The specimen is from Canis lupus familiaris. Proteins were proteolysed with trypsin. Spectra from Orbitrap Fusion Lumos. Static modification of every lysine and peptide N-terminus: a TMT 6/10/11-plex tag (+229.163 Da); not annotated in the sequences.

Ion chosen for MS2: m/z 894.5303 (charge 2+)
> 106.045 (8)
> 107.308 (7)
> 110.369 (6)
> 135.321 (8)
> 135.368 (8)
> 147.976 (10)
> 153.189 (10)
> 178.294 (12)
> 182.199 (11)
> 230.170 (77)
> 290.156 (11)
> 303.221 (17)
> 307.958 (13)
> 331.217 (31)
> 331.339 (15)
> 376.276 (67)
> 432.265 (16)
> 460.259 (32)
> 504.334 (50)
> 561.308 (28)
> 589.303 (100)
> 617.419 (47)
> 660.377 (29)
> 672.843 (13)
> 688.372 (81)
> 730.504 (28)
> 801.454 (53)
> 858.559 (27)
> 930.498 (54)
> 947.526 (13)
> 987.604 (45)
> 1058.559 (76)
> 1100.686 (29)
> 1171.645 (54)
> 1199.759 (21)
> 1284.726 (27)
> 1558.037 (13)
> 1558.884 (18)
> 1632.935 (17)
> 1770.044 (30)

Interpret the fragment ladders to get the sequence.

The precursor m/z of 894.5303 at charge 2+ translates to a neutral mass of 1787.046 Da.

y ladder, starting at 19.018 for water plus a proton, read from the C-terminus:
y1 376.276: +357.258 = K(+229.16)
y2 504.334: +128.058 = Q
y3 617.419: +113.085 = L/I
y4 730.504: +113.085 = L/I
y5 858.559: +128.055 = Q
y6 987.604: +129.045 = E
y7 1100.686: +113.082 = L/I
y8 1199.759: +99.073 = V
Delta (MH+ - last y): 588.29 = a gap (residues unknown)

b series, read from the N-terminus, starting from a proton (1.007):
b1 331.217: +330.210 = T with the terminal +229.16
b2 460.259: +129.042 = E
b3 589.303: +129.044 = E
b4 688.372: +99.069 = V
b5 801.454: +113.082 = L/I
b6 930.498: +129.044 = E
b7 1058.559: +128.061 = Q
b8 1171.645: +113.086 = L/I
b9 1284.726: +113.081 = L/I
Delta mass, final b ion to full peptide (MH+ minus water): 485.32 = a mass that would fit K(+229.16) + Q

It matches TEEVIEQLLQK, which is 1787.045 Da by calculation. The masses do not tell L from I, so that choice is not read from the ladders.

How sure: 99%
Identified fragments: 376.276 is y1 +K; 504.334 is y2 +Q; 617.419 is y3 +L; 730.504 is y4 +L; 858.559 is y5 +Q; 987.604 is y6 +E; 1100.686 is y7 +I; 1199.759 is y8 +V; 331.217 is b1 +T; 460.259 is b2 +E; 589.303 is b3 +E; 688.372 is b4 +V; 801.454 is b5 +I; 930.498 is b6 +E; 1058.559 is b7 +Q; 1171.645 is b8 +L; 1284.726 is b9 +L; 303.221 is a1; 432.265 is a2; 561.308 is a3; 660.377 is a4; 230.170 is cleaved tag